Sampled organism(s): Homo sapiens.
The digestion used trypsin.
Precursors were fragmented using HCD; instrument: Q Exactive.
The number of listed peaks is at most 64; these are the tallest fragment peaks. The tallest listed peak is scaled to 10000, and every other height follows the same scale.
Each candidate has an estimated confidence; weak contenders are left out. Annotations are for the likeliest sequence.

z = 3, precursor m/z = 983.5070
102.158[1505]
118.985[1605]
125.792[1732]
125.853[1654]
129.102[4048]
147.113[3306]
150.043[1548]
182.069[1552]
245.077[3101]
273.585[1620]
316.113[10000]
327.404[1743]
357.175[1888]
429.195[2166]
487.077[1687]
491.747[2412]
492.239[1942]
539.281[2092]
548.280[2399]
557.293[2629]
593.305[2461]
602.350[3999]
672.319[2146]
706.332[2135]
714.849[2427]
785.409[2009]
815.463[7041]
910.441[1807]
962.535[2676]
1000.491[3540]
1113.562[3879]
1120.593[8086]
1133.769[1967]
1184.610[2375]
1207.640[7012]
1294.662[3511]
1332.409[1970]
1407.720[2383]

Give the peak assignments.
147.11 y1; 602.35 y5; 815.46 y7; 962.54 y8; 1120.59 y10; 1207.64 y11; 1294.66 y12; 1407.72 y13; 245.08 b2; 316.11 b3; 429.20 b4; 557.29 b5; 672.32 b6; 785.41 b7; 1000.49 b9; 1113.56 b10; 1184.61 b11; 714.85 b13^2+; 129.10 y1-H2O; 539.28 b5-H2O; 491.75 b9-H2O^2+; 492.24 b9-NH3^2+; 548.28 b10-H2O^2+; 706.33 b13-NH3^2+; 357.18 int DQI

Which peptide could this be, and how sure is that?
EDALKDLNTLAEDLLSSGTFNVDQIVK, probability 0.99

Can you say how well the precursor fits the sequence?
Error -1.2 ppm vs. calculated m/z 983.5081.

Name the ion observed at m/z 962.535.
m/z 962.535, ion y8, the last 8 residues (FNVDQIVK), charge 1+.

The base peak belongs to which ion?
That peak, m/z 316.113, is b3: the first 3 residues (EDA), charge 1+.

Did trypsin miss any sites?
Yes: after K5 (1 in all).